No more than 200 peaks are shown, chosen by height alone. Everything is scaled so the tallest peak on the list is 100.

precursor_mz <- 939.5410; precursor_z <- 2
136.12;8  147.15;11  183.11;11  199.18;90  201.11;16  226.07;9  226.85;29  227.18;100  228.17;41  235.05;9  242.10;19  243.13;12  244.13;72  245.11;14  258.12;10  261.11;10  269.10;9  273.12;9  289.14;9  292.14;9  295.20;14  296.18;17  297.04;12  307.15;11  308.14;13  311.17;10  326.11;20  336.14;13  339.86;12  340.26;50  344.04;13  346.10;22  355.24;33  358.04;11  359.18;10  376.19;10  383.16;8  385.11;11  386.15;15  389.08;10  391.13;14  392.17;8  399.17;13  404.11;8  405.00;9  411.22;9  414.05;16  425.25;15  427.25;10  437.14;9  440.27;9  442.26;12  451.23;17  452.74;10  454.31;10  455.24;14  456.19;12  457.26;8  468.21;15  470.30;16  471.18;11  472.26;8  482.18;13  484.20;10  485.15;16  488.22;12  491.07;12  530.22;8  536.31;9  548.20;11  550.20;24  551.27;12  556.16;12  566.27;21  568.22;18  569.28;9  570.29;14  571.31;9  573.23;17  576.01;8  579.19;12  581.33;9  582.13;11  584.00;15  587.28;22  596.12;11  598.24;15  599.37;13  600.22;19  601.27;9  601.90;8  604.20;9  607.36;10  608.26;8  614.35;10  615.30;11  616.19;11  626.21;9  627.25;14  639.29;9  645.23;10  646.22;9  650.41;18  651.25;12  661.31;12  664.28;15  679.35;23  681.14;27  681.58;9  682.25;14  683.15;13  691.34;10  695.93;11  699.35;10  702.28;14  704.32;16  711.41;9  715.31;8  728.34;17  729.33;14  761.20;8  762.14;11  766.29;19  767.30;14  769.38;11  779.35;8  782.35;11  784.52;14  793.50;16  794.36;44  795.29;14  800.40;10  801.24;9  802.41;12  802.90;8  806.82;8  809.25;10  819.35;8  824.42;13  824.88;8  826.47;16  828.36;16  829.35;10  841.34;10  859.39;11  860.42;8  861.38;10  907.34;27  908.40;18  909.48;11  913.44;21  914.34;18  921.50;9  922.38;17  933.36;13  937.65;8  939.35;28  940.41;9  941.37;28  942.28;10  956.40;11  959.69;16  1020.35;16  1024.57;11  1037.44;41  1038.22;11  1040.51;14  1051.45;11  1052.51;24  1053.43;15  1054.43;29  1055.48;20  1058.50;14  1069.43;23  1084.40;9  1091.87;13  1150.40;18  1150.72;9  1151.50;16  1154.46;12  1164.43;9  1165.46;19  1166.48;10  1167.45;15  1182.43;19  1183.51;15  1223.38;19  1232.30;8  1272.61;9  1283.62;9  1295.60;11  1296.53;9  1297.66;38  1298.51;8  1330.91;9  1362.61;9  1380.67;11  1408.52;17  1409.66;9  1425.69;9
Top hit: LLLLQFIDEEGHLLPK 0.99
Modified residues: none; Molecular formula: C89H144N20O24; Calculated mass: 1877.0662 Da; Share of listed intensity explained: 17%; Bond coverage: 11 of 15; From protein: Carboxysome shell vertex protein CcmL (ccmL, Q10XY2); Residues: 24-39; Measured neutral mass: 1877.067 Da
Marked peaks: y1 = 147.15; a2 = 199.18; b2 = 227.18; y2 = 244.13; b3 = 340.26; y4 = 470.30; b5 = 581.33; y5 = 607.36; b6-NH3 = 711.41; y7 = 793.50; y8 = 922.38; y9 = 1037.44; y11 = 1297.66; y11 iso1 = 1298.51; y12 = 1425.69

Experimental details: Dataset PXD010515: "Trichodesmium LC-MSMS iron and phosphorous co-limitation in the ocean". Sample from Trichodesmium erythraeum IMS101. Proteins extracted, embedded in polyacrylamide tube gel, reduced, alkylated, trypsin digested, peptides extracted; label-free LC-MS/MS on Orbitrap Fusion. Conditions of this sample: strain: IMS101. The sample was digested using trypsin. Analysis was carried out on Orbitrap Fusion. Fragment m/z values are accurate only to about 0.5.